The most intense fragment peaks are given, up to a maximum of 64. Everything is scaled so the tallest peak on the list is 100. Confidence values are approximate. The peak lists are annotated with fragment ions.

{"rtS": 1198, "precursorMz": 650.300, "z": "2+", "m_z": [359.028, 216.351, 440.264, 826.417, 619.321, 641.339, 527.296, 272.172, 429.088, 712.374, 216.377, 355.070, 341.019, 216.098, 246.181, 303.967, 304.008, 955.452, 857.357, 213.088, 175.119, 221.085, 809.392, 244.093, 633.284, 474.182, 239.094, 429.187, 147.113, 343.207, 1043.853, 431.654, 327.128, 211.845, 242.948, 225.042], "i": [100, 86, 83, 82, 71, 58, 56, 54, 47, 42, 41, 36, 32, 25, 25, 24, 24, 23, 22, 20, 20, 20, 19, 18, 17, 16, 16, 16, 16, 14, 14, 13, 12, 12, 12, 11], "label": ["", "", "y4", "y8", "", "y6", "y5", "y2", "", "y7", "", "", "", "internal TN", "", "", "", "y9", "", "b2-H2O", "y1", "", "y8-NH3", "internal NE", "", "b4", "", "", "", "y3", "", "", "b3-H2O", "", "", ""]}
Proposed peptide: (ac)-STNENANSPAPR - firm
Formula: C51H82N18O22 | Matched intensity: 45% | Bonds covered: 9 of 11 | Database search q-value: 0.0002 | From protein: Importin subunit alpha (KPNA2, Q3SYV6) | Residues: 2-13 | Precursor neutral mass: 1298.585 Da

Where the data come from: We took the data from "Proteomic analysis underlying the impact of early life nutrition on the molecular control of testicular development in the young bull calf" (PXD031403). In terms of species, the sample is from Bos taurus. Recorded for this sample: material: testes parenchyma. The digest was prepared with trypsin. Acquired on Q Exactive with HCD.